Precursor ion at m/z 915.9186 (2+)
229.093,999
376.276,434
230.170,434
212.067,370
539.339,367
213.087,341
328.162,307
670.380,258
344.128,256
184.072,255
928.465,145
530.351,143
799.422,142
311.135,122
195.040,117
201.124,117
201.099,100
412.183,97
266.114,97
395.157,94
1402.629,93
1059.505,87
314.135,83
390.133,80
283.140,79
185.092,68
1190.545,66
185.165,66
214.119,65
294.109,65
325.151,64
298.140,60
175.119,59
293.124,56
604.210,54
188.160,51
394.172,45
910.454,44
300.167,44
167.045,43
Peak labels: 376.28 is y1, 539.34 is y2, 670.38 is y3, 799.42 is y4, 928.47 is y5, 1059.51 is y6, 1190.55 is y7, 1402.63 is y9, 229.09 is b2, 328.16 is b3, 910.45 is y5-H2O, 212.07 is b2-NH3, 311.14 is b3-NH3, 412.18 is b4-NH3, 201.10 is a2, 300.17 is a3, 185.09 is PD-CO internal, 201.12 is VT internal, 213.09 is PD internal, 214.12 is NV internal, 314.14 is TPD internal, 344.13 is PDM internal, 390.13 is MEE internal, 604.21 is PDMME internal, 230.17 is intact tag
ID: NNVTPDMMEEMYK[+229.1629]
Estimated confidence: secure, 99%
Mods: a TMT 6/10/11-plex tag on K13 | Chemical formula: C74[13C]4H124N17[15N]O26S3 | Theoretical neutral mass: 1829.8201 Da | Precursor error: +1.4 ppm | Explained intensity: 80% | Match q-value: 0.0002 | Source protein: Large ribosomal subunit protein uL18 (Rpl5, P47962) | Location: 229-241 | Species: Mus musculus | Observed mass: 1829.823 Da

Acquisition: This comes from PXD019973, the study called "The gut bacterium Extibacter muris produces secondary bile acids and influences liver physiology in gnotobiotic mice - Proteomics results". Sample source (organism): Mus musculus. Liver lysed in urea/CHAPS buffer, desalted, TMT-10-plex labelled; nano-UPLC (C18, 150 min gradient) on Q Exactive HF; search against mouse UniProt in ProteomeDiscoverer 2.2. Sample conditions: material: liver. Protease for the digest: trypsin. Which instrument? Q Exactive HF.